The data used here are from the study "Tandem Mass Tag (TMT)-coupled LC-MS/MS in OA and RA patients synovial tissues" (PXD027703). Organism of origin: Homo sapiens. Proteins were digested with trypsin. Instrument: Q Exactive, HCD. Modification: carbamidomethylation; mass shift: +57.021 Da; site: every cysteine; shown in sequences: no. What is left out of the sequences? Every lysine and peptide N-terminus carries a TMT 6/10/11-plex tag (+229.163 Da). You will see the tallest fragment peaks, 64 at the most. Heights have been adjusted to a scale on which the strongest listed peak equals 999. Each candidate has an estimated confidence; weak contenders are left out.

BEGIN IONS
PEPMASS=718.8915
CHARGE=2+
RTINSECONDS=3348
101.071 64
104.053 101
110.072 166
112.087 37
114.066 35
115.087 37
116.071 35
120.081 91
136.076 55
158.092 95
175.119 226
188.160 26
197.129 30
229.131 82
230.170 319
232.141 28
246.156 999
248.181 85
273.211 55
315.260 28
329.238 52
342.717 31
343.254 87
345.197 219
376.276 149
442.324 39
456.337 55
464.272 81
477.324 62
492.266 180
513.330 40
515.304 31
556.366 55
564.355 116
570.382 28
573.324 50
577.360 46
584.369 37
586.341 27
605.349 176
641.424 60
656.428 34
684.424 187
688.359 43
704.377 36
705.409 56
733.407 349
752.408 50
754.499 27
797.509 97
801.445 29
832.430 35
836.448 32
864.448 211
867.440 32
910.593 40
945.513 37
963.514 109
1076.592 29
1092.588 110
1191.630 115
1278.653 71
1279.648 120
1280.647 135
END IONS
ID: DFLQMVLDAR, high, 99%
Modifications: only the fixed ones
Bonds covered: 9 of 9
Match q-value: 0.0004
Species: Homo sapiens
Measured neutral mass: 1435.768 Da
Assigned peaks:
* 175.119 = y1
* 246.156 = y2
* 704.377 = y6
* 832.430 = y7
* 945.513 = y8
* 1092.588 = y9
* 345.197 = b1
* 492.266 = b2
* 605.349 = b3
* 733.407 = b4
* 864.448 = b5
* 963.514 = b6
* 1076.592 = b7
* 1191.630 = b8
* 158.092 = y1-NH3
* 229.131 = y2-NH3
* 464.272 = a2
* 577.360 = a3
* 705.409 = a4
* 836.448 = a5
* 101.071 = immonium Q
* 104.053 = immonium M
* 112.087 = immonium R-NH3
* 120.081 = immonium F
* 230.170 = tag ion